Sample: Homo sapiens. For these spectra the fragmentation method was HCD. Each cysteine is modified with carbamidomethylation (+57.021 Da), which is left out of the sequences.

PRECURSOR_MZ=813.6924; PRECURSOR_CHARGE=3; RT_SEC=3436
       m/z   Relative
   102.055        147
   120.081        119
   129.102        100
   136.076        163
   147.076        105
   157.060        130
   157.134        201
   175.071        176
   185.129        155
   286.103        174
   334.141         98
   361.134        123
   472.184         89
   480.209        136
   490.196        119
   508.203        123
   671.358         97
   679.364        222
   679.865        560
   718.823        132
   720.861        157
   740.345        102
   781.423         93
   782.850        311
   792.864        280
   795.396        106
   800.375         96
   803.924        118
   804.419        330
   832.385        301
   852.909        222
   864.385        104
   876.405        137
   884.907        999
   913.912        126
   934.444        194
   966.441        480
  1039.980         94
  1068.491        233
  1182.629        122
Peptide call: SSEGFYPSPQHM[+15.9949]VQTNHYQVS - 90%
Mods: oxidation on M12
Calculated monoisotopic mass: 2438.0597 Da
Residues whose order the peaks leave open: P7-S8, P9-S21
Peak annotations: 792.864 is y13^2+ | 884.907 is y15^2+ | 966.441 is y16^2+ | 1039.980 is y17^2+ | 1068.491 is y18^2+ | 175.071 is b2 | 361.134 is b4 | 508.203 is b5 | 480.209 is y8-17^2+ | 852.909 is y15-64^2+ | 876.405 is y15-17^2+ | 934.444 is y16-64^2+ | 157.060 is b2-18 | 286.103 is b3-18 | 490.196 is b5-18 | 147.076 is a2 | 334.141 is int(EGF) | 102.055 is immonium E | 120.081 is immonium F | 136.076 is immonium Y